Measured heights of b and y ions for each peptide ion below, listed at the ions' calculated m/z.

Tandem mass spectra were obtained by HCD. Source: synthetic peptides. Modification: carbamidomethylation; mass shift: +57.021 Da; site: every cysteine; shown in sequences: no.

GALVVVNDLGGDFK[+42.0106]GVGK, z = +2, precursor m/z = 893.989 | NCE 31
    (147.1128,4) = y1
    (204.1343,32) = y2
    (242.1499,100) = b3
    (303.2027,5) = y3
    (341.2183,88) = b4
    (360.2242,44) = y4
    (440.2867,50) = b5
    (530.3297,24) = y5
    (539.3552,7) = b6
    (677.3981,31) = y6
    (768.4250,4) = b8
    (792.4250,8) = y7
    (849.4465,23) = y8
    (906.4680,73) = y9
    (1019.5520,41) = y10
    (1134.5790,27) = y11
    (1248.6219,64) = y12
    (1347.6903,65) = y13
    (1446.7587,34) = y14
    (1545.8271,3) = y15

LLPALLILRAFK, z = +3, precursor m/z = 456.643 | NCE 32
    (147.1128,15) = y1
    (227.1754,47) = b2
    (294.1812,5) = y2
    (365.2183,6) = y3
    (374.2474,6) = y6^2
    (395.2653,31) = b4
    (430.7895,25) = y7^2
    (487.3315,47) = y8^2
    (508.3493,8) = b5
    (521.3195,14) = y4
    (522.8500,53) = y9^2
    (571.3764,100) = y10^2
    (621.4334,2) = b6
    (627.9185,2) = y11^2
    (634.4035,56) = y5
    (747.4875,83) = y6
    (860.5717,82) = y7
    (973.6557,56) = y8
    (1044.6929,36) = y9

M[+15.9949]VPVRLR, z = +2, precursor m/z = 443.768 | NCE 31
    (175.1190,26) = y1
    (247.1111,9) = b2
    (288.2030,5) = y2
    (320.7163,100) = y5^2
    (370.2505,9) = y6^2
    (443.2323,6) = b4
    (543.3726,1) = y4
    (599.3334,4) = b5
    (640.4253,65) = y5
    (712.4174,4) = b6

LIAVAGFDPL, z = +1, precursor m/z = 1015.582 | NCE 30
    (227.1754,34) = b2
    (229.1547,92) = y2
    (298.2125,100) = b3
    (344.1816,22) = y3
    (397.2809,29) = b4
    (468.3181,14) = b5
    (491.2500,1) = y4
    (525.3395,9) = b6
    (548.2715,1) = y5
    (619.3086,11) = y6
    (672.4079,6) = b7
    (718.3770,3) = y7
    (787.4349,8) = b8

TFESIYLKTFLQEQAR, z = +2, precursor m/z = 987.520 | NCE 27
    (698.8828,20) = y11^2
    (798.9409,40) = y13^2
    (863.4622,40) = y14^2
    (891.4683,40) = y7
    (992.5160,100) = y8
    (1120.6110,80) = y9
    (1233.6949,60) = y10
    (1396.7583,80) = y11

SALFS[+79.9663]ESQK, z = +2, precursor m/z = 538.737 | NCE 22
    (147.1128,6) = y1
    (159.0764,35) = b2
    (272.1605,54) = b3
    (403.1600,3) = y6^2
    (419.2289,13) = b4
    (459.7021,56) = y7^2
    (495.2206,4) = y8^2
    (658.2444,65) = y5
    (805.3128,100) = y6
    (918.3969,40) = y7
    (989.4340,3) = y8

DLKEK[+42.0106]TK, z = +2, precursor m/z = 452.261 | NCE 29
    (147.1128,31) = y1
    (229.1183,12) = b2
    (248.1605,8) = y2
    (338.2054,63) = y5^2
    (357.2133,2) = b3
    (379.2082,9) = b6^2
    (394.7475,100) = y6^2
    (418.2660,21) = y3
    (486.2558,6) = b4
    (547.3086,68) = y4
    (656.3614,5) = b5
    (675.4036,76) = y5
    (757.4091,8) = b6

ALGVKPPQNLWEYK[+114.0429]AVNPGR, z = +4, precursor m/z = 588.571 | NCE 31
    (165.1002,2) = y3^2
    (175.1190,9) = y1
    (185.1284,38) = b2
    (232.1404,3) = y2
    (242.1499,8) = b3
    (329.1932,41) = y3
    (341.2183,3) = b4
    (396.2423,8) = b8^2
    (428.2434,12) = y7^2
    (443.2361,42) = y4
    (453.2638,2) = b9^2
    (509.7751,17) = y8^2
    (542.3045,31) = y5
    (574.2964,5) = y9^2
    (613.3416,65) = y6
    (628.3235,9) = y15^3
    (667.3360,15) = y10^2
    (671.0218,10) = y16^3
    (704.0446,2) = y17^3
    (723.0518,24) = y18^3
    (723.8781,8) = y11^2
    (791.4774,3) = b8
    (855.4796,20) = y7
    (893.4552,8) = y14^2
    (905.5203,8) = b9
    (941.9816,100) = y15^2
    (1006.0291,4) = y16^2
    (1018.5428,19) = y8
    (1147.5854,11) = y9
    (1333.6648,5) = y10

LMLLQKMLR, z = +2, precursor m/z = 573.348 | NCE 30
    (175.1190,3) = y1
    (245.1318,84) = b2
    (338.2021,3) = y5^2
    (358.2159,48) = b3
    (394.7442,10) = y6^2
    (451.2862,71) = y7^2
    (471.3000,4) = b4
    (516.8065,43) = y8^2
    (547.3384,31) = y4
    (599.3585,4) = b5
    (675.3970,88) = y5
    (788.4811,83) = y6
    (858.4940,10) = b7
    (901.5652,100) = y7
    (1032.6057,18) = y8

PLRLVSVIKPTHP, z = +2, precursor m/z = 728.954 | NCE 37
    (116.0706,30) = y1
    (211.1441,14) = b2
    (253.1295,16) = y2
    (354.1772,29) = y3
    (367.2452,23) = b3
    (451.2299,19) = y4
    (552.3686,10) = b10^2
    (666.4297,14) = b6
    (671.4219,69) = b12^2
    (680.4272,32) = y12^2
    (765.4981,30) = b7
    (878.5822,41) = b8
    (1006.6772,100) = b9

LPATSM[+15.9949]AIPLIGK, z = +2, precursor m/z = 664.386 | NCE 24
    (147.1128,4) = y1
    (204.1343,41) = y2
    (211.1441,15) = b2
    (282.1812,13) = b3
    (317.2183,13) = y3
    (383.2289,10) = b4
    (430.3024,1) = y4
    (470.2609,4) = b5
    (473.2755,1) = y9^2
    (523.7994,2) = y10^2
    (527.3552,59) = y5
    (559.3179,5) = y11^2
    (607.8443,100) = y12^2
    (617.2963,4) = b6
    (640.4392,7) = y6
    (688.3334,15) = b7
    (711.4763,9) = y7
    (801.4175,36) = b8
    (858.5117,6) = y8
    (898.4703,2) = b9
    (945.5438,13) = y9
    (1011.5543,12) = b10
    (1046.5914,12) = y10
    (1117.6285,15) = y11
    (1124.6384,13) = b11
    (1181.6599,2) = b12
    (1214.6813,2) = y12